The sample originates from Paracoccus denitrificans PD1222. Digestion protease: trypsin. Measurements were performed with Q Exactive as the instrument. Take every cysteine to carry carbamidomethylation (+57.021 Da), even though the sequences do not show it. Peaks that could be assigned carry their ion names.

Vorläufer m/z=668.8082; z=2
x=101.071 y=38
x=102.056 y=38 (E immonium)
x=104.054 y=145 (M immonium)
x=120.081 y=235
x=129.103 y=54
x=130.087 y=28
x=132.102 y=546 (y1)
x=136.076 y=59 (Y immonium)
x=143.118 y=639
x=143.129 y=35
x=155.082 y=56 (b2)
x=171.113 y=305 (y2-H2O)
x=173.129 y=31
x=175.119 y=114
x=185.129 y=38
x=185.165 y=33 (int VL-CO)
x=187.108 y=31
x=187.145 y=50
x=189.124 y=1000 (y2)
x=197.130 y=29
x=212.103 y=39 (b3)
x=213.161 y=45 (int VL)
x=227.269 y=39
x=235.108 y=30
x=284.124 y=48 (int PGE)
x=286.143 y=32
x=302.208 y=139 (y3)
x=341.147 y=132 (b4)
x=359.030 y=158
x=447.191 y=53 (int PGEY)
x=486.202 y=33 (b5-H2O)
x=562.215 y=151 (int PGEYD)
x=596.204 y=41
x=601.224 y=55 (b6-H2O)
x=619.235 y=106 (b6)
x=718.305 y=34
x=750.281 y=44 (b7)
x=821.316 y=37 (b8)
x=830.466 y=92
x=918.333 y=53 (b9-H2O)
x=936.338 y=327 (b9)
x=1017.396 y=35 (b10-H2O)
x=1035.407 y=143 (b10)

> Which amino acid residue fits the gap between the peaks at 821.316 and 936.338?
The gap amounts to 115.022; the matching residue is aspartate (D) at residue mass 115.027.

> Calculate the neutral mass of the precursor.
Using (m/z − 1.00728) × 2, the mass is 1335.602 Da.

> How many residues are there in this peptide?
13 residues long.

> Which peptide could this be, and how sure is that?
GPGEYDMADVLGL - 99%